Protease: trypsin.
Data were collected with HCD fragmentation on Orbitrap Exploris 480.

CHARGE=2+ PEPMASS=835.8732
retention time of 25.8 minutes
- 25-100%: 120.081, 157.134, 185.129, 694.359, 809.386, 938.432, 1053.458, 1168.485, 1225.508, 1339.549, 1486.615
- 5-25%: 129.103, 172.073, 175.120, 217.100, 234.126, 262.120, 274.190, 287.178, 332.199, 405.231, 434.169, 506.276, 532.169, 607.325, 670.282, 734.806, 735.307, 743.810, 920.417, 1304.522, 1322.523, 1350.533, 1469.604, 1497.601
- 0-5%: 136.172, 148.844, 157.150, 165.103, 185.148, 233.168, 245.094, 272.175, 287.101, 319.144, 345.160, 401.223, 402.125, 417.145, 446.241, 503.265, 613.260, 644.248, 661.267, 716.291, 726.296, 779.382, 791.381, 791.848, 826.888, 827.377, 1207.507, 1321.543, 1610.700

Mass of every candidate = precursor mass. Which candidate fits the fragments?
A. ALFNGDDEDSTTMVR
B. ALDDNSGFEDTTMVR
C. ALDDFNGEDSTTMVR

Option A. A count of matched b and y ions gives 20 for A, 8 for B and 11 for C.

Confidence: 99%
Matched peaks: immonium F 120.08, y11 1225.51, y12 1339.55, y7 809.39, a2 157.13, y9 1053.46, b2 185.13, y6 694.36, y8 938.43, y10 1168.49, y13 1486.62, int FN 262.12, y1 175.12, y5 607.33, y12-NH3 1322.52, y4 506.28, y2 274.19, y3 405.23, b3 332.20, y13-NH3²⁺ 735.31, y13-NH3 1469.60, y13²⁺ 743.81, y13-H2O²⁺ 734.81, int FN-CO 234.13, y12²⁺ 670.28, y8-H2O 920.42, int FNGD 434.17, int NG 172.07, int FNG 319.14, y11-H2O 1207.51, y7-H2O 791.38, y12-H2O²⁺ 661.27, b4 446.24, b5 503.27, b7-NH3 716.29, int NGD 287.10, y12-H2O 1321.54, y11²⁺ 613.26, y14-NH3²⁺ 791.85, int NGDD 402.13